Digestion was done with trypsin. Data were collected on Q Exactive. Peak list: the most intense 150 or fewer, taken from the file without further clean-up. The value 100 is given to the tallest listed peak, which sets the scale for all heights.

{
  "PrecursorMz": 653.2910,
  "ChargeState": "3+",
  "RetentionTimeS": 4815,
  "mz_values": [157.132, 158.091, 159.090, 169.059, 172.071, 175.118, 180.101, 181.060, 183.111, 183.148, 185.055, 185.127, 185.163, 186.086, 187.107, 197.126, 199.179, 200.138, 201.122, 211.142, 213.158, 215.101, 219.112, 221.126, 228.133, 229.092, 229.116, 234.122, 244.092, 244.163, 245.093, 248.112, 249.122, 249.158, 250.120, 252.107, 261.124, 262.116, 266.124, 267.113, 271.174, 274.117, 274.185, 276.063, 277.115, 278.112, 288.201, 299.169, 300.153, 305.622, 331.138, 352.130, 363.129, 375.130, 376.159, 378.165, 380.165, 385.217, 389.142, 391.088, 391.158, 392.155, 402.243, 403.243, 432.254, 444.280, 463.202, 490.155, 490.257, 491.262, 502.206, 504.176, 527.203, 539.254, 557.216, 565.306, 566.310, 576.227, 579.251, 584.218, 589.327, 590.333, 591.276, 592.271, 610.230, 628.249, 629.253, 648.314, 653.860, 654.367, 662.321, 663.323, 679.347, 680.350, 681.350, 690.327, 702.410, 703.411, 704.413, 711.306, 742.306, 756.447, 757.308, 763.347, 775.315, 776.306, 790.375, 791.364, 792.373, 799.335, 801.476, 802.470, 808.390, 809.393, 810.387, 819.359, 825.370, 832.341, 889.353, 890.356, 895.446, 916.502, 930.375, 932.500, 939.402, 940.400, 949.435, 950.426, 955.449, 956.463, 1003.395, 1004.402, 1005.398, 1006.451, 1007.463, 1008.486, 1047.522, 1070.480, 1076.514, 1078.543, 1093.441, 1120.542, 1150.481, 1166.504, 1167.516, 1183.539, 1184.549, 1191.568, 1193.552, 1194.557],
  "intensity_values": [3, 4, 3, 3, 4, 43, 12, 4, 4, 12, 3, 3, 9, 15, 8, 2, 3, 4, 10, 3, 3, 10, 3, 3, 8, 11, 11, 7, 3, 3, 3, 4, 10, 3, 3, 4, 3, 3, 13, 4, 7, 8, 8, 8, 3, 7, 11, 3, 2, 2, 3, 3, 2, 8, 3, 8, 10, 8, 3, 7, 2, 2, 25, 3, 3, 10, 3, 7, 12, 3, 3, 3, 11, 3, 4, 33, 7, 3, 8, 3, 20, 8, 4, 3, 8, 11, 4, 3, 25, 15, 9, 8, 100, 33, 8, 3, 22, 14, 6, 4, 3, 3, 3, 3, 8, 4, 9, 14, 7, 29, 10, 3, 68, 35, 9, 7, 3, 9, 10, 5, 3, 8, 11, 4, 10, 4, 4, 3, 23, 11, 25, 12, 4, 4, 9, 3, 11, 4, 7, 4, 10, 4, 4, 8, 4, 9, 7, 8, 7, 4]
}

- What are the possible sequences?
  1. GAHNM[Oxidation]TFGGNFENYNIR, 99%

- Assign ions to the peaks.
  y1-NH3+ at 158.091, int. GN at 172.071, y1+ at 175.118, int. NI-CO at 200.138, int. TF-CO at 221.126, int. NI at 228.133, int. GGN at 229.092, int. NF-CO at 234.122, int. EN at 244.092, b3-H2O+ at 248.112, int. TF at 249.122, int. HN at 252.107, int. NF at 262.116, b3+ at 266.124, y2-NH3+ at 271.174, int. FE at 277.115, int. NY at 278.112, y2+ at 288.201, b6-H2O++ at 305.622, int. NM[Oxidation]T at 363.129, int. FGGN at 376.159, b4+ at 380.165, y3-NH3+ at 385.217, int. NFE at 391.158, int. NYN at 392.155, y3+ at 402.243, y3+ 13C at 403.243, b5-CH4SO+ at 463.202, b10++ at 502.206, b5+ at 527.203, y4+ at 565.306, y4+ 13C at 566.310, y10++ at 592.271, b6-H2O+ at 610.230, b6+ at 628.249, b6+ 13C at 629.253, y5-NH3+ at 662.321, y5+ at 679.347, y5+ 13C at 680.350, y5+ 13C2 at 681.350, b7-H2O+ at 757.308, b7+ at 775.315, y6-H2O+ at 790.375, y6-NH3+ at 791.364, y6-NH3+ 13C at 792.373, y6+ at 808.390, y6+ 13C at 809.393, b8+ at 832.341, b9+ at 889.353, b9+ 13C at 890.356, b10-CH4SO+ at 939.402, b10-CH4SO+ 13C at 940.400, y7+ at 955.449, b10+ at 1003.395, b10+ 13C at 1004.402, b10+ 13C2 at 1005.398, b11+ at 1150.481, y10-NH3+ at 1166.504, y10-NH3+ 13C at 1167.516, y10+ at 1183.539, y10+ 13C at 1184.549

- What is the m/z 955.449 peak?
  That peak, m/z 955.449, is y7+: the last 7 residues (FENYNIR), charge 1+.

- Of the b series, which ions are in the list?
  b3, b4, b5, b6, b7, b8, b9, b10 and b11.

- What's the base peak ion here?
  m/z 679.347 corresponds to y5+, i.e. the last 5 residues (NYNIR), charge 1+.

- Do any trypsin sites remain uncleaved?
  No.